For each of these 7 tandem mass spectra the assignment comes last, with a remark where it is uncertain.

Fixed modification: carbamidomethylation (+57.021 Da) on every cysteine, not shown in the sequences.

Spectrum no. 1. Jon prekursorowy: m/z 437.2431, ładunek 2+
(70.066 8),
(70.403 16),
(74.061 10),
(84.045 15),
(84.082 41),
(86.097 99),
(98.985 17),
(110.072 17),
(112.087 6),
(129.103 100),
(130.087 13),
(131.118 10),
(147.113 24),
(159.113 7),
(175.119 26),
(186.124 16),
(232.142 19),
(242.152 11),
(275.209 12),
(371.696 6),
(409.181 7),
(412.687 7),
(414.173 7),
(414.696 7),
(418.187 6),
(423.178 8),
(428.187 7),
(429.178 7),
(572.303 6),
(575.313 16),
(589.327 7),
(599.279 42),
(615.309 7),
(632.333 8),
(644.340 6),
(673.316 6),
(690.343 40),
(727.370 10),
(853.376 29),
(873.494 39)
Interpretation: unknown

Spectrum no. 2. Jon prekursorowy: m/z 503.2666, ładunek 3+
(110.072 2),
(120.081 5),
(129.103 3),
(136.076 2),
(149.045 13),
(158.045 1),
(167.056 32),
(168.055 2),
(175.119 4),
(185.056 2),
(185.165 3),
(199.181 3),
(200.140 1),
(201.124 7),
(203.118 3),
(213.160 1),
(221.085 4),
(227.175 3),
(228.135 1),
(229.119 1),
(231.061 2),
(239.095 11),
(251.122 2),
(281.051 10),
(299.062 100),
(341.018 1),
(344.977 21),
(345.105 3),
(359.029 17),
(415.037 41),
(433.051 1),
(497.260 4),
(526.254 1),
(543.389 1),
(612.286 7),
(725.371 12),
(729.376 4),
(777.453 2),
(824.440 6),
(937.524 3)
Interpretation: N(deam)DNLLLVLDNAHR
How sure: 80%
Next best: NDN(deam)LLLVLDNAHR (5%)
Protein: SEC-C domain-containing protein (HWQ14_16325, A0A7H8UI14)
Annotation (top candidate):
  110.072 immonium H
  175.119 y(1)+
  231.061 b(2)+
  345.105 b(3)+
  497.260 y(4)+
  612.286 y(5)+
  725.371 y(6)+
  824.440 y(7)+
  937.524 y(8)+

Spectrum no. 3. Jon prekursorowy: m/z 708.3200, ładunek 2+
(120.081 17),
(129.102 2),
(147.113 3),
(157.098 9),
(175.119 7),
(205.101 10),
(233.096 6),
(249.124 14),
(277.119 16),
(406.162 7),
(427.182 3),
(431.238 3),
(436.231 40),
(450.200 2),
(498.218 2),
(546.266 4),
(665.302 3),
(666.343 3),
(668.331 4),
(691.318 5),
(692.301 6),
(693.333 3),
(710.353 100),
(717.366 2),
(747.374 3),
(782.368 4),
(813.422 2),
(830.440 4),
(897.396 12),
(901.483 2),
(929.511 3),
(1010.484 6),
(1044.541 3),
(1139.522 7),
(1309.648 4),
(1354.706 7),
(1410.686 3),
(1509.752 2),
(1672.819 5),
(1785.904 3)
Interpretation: FEELN(deam)NTEYQK
How sure: 95%
Intensity explained: 27%
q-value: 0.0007
Annotation:
  120.081 immonium F
  129.102 y(1)-H2O+
  147.113 y(1)+
  249.124 a(2)+
  277.119 b(2)+
  406.162 b(3)+
  668.331 y(5)+
  782.368 y(6)+
  897.396 y(7)+
  1010.484 y(8)+
  1139.522 y(9)+

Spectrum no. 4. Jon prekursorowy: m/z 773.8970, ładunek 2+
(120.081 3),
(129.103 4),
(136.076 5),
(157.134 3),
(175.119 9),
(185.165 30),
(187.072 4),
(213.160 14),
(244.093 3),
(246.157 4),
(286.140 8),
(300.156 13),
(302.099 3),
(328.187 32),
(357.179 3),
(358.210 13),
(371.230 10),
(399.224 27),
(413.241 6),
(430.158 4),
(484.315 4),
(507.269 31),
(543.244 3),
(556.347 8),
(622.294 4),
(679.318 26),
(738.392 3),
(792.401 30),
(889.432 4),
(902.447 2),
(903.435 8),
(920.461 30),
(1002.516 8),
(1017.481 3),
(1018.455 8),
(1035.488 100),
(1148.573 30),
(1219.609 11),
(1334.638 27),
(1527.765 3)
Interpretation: LVDAIN(deam)QLGDGFQR
How sure: 99%
Intensity explained: 86%
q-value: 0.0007
Annotation:
  120.081 immonium F
  175.119 y(1)+
  185.165 a(2)+
  187.072 internal-DA
  213.160 b(2)+
  244.093 internal-N(deam)Q
  286.140 internal-VDA
  300.156 internal-DAI
  328.187 b(3)+
  357.179 internal-IN(deam)Q
  371.230 a(4)+
  399.224 b(4)+
  507.269 y(4)+
  622.294 y(5)+
  679.318 y(6)+
  792.401 y(7)+
  902.447 y(8)-H2O+
  903.435 y(8)-NH3+
  920.461 y(8)+
  1017.481 y(9)-H2O+
  1018.455 y(9)-NH3+
  1035.488 y(9)+
  1148.573 y(10)+
  1219.609 y(11)+
  1334.638 y(12)+

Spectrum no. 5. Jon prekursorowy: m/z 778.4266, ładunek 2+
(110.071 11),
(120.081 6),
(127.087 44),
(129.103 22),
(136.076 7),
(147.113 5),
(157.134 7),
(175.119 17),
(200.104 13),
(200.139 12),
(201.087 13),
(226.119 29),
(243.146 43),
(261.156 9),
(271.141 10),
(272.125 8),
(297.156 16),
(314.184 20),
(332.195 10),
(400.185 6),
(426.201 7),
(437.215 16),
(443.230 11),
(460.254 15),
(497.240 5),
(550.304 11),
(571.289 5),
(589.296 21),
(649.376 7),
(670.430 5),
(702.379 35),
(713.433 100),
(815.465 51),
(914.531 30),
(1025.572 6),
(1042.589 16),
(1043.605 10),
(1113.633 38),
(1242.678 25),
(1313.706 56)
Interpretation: AK(carb)AEAQVIIEQANK
How sure: 90%
Intensity explained: 66%
Protein: ATP synthase subunit b (atpF, A0A144TNG0)
Annotation:
  129.103 y(1)-H2O+
  147.113 y(1)+
  200.104 internal-AQ
  201.087 internal-AE
  226.119 b(2)-NH3+
  243.146 b(2)+
  261.156 y(2)+
  272.125 internal-AEA
  297.156 b(3)-NH3+
  314.184 b(3)+
  332.195 y(3)+
  400.185 internal-AEAQ
  426.201 b(4)-NH3+
  443.230 b(4)+
  460.254 y(4)+
  497.240 b(5)-NH3+
  571.289 y(5)-H2O+
  589.296 y(5)+
  702.379 y(6)+
  815.465 y(7)+
  914.531 y(8)+
  1025.572 y(9)-NH3+
  1042.589 y(9)+
  1113.633 y(10)+
  1242.678 y(11)+
  1313.706 y(12)+

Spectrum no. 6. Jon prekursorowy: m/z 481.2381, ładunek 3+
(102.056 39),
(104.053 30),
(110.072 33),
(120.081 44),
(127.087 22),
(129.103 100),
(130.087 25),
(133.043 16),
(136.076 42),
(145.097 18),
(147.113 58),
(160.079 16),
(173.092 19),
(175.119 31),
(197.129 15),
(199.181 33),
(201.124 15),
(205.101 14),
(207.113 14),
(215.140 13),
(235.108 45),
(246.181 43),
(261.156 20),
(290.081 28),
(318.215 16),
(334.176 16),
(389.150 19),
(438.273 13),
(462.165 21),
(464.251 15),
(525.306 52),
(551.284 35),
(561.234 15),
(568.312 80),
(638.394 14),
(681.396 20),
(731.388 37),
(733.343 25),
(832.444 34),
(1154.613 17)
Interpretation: TACEVAEISYK(carb)K
How sure: 90%
Intensity explained: 46%
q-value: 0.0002
Protein: Catabolite activator protein (crp, A0A094XFJ0)
Annotation:
  102.056 immonium E
  129.103 y(1)-H2O+
  130.087 y(1)-NH3+
  133.043 immonium C(cam)
  136.076 immonium Y
  145.097 a(2)+
  147.113 y(1)+
  173.092 b(2)+
  318.215 y(2)+
  389.150 internal-CEV
  462.165 b(4)+
  464.251 y(3)-NH3+
  551.284 y(4)-NH3+
  561.234 b(5)+
  568.312 y(4)+
  681.396 y(5)+

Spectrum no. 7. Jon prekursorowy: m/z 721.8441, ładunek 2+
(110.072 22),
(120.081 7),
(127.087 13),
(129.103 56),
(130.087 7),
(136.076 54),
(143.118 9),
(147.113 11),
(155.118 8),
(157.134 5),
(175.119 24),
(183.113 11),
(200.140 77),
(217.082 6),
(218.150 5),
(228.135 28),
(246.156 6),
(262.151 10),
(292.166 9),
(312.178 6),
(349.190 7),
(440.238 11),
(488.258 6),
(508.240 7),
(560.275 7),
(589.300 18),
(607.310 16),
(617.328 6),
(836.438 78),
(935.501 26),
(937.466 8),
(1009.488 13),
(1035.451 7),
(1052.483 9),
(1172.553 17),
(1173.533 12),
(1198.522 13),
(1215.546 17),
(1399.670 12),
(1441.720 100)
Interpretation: NIYDYYK(carb)QHR
How sure: 80%
Annotation:
  110.072 immonium H
  136.076 immonium Y
  175.119 y(1)+
  200.140 a(2)+
  228.135 b(2)+
  312.178 y(2)+
  440.238 y(3)+
  937.466 y(6)+
  1198.522 y(8)-NH3+
  1215.546 y(8)+

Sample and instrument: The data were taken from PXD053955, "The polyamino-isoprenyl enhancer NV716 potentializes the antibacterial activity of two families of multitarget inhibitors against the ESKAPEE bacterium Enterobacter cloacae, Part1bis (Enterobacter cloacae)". Sample: Enterobacter cloacae. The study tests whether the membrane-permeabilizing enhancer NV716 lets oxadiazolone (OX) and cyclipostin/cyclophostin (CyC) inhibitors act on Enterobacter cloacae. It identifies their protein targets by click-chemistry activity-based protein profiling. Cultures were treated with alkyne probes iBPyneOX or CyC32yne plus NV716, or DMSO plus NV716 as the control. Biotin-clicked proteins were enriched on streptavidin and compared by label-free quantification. Proteins were cut into peptides with trypsin. The data come from Q Exactive Plus. Fragment m/z values are singly charged equivalents where a charge could be assigned, and as recorded otherwise.